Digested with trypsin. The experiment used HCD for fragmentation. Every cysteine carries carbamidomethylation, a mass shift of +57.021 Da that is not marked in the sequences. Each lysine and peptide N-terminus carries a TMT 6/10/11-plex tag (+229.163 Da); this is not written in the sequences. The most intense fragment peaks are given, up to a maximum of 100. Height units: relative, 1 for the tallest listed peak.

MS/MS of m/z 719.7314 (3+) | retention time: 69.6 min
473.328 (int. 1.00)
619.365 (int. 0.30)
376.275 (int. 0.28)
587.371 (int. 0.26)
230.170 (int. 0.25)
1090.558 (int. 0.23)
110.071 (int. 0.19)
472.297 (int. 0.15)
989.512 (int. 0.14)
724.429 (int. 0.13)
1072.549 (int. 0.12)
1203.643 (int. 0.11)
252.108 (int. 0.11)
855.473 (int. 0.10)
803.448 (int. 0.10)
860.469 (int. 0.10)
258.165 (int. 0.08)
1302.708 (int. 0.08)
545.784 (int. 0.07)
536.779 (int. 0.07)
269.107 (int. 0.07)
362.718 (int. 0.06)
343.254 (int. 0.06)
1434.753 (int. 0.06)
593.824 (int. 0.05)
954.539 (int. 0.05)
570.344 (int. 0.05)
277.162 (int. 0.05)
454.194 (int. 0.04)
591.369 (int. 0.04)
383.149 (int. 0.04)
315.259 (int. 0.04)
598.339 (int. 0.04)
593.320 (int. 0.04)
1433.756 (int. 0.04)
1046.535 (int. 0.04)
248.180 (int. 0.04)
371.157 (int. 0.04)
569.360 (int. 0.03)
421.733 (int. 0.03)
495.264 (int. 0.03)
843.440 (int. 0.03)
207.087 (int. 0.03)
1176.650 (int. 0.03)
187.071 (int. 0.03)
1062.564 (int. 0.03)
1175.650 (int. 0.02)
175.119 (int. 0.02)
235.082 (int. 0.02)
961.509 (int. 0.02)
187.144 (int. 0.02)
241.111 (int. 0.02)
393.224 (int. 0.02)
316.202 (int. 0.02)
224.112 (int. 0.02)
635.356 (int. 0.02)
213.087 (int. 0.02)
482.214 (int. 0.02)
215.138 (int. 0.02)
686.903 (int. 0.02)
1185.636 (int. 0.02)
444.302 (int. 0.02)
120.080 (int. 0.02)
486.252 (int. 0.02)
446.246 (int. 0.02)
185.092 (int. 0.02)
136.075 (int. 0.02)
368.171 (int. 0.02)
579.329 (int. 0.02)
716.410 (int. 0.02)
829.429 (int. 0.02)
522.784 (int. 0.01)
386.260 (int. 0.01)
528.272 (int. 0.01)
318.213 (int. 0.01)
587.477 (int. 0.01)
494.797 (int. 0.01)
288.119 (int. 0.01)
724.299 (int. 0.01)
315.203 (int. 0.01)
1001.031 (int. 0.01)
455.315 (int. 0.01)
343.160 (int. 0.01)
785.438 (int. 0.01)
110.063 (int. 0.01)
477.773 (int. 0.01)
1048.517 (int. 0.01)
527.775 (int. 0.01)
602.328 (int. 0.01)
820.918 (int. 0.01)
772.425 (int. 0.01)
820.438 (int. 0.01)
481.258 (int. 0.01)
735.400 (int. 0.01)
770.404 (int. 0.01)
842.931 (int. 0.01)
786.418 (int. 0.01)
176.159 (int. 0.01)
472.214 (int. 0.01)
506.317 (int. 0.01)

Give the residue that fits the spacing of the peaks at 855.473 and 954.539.
The distance between the peaks is 99.066, which fits the residue mass of valine (V), 99.068.

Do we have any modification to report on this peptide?
No, none.

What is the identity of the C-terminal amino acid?
Lysine (K)

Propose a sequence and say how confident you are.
{"LEFPSGETIVMHNPK": "99%"}

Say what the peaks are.
Imm-H at 110.071 | Imm-F at 120.080 | PS internal at 185.092 | GE internal at 187.071 | TI-CO internal at 187.144 | TI internal at 215.138 | HN-CO internal at 224.112 | whole tag at 230.170 | MH-CO internal at 241.111 | HN internal at 252.108 | MH internal at 269.107 | GET internal at 288.119 | a1 at 315.259 | b1 at 343.254 | y4^2+ at 362.718 | PSGE internal at 371.157 | y1 at 376.275 | MHN internal at 383.149 | a2 at 444.302 | y2-H2O at 455.315 | b2 at 472.297 | y2 at 473.328 | y6^2+ at 477.773 | IVMH internal at 481.258 | VMHN internal at 482.214 | y3-H2O at 569.360 | y3-NH3 at 570.344 | y3 at 587.371 | a3 at 591.369 | b3 at 619.365 | b4 at 716.410 | y4 at 724.429 | b5-H2O at 785.438 | b5 at 803.448 | b13^2+ at 842.931 | y13^2+ at 843.440 | y5 at 855.473 | b6 at 860.469 | y6 at 954.539 | b7 at 989.512 | a8 at 1062.564 | b8-H2O at 1072.549 | b8 at 1090.558 | a9 at 1175.650 | a9 isotope at 1176.650 | b9-H2O at 1185.636 | b9 at 1203.643 | b10 at 1302.708 | b11 at 1433.756 | b11 isotope at 1434.753

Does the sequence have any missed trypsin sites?
No missed sites.

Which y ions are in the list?
y1, y2, y3, y4, y5, y6 and y13.

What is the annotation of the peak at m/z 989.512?
Ion: b7. m/z: 989.512. Corresponds to the first 7 residues (LEFPSGE), charge 1+.